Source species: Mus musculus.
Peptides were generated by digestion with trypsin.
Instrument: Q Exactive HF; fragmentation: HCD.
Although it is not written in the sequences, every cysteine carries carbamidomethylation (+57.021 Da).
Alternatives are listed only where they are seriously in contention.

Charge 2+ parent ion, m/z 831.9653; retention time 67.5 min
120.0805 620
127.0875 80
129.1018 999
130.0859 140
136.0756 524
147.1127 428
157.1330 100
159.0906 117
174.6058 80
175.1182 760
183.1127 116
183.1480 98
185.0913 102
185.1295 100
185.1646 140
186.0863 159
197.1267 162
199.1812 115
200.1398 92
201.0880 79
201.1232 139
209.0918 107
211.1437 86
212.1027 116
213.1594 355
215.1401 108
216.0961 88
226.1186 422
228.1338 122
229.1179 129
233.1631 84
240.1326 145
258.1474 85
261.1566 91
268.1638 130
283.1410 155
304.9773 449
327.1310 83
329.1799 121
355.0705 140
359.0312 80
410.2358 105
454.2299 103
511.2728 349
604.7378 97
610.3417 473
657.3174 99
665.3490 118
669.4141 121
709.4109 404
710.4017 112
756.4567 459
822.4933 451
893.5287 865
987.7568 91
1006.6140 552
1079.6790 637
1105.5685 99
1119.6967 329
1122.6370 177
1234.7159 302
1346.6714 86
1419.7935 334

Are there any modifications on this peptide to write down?
No, there is none to report.

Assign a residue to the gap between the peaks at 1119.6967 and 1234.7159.
A difference of 115.0192 is observed; it matches aspartate (D), residue mass 115.0269.

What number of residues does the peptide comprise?
A total of 15 residues.

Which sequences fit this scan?
  DKGQDLLALVVAQHR: 99%

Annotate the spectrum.
175.1182  y1
511.2728  y4
610.3417  y5
709.4109  y6
822.4933  y7
893.5287  y8
1006.6140  y9
1119.6967  y10
1234.7159  y11
1419.7935  y13
710.4017  y13++
657.3174  b6
226.1186  b2-H2O
283.1410  b3-H2O

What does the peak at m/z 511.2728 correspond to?
m/z 511.2728, ion y4, the last 4 residues (AQHR), charge 1+.

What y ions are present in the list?
y1, y4, y5, y6, y7, y8, y9, y10, y11 and y13.

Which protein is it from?
Chromodomain-helicase-DNA-binding protein 1-like (Chd1l, Q9CXF7), residues 797 to 811.

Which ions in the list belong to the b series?
b6.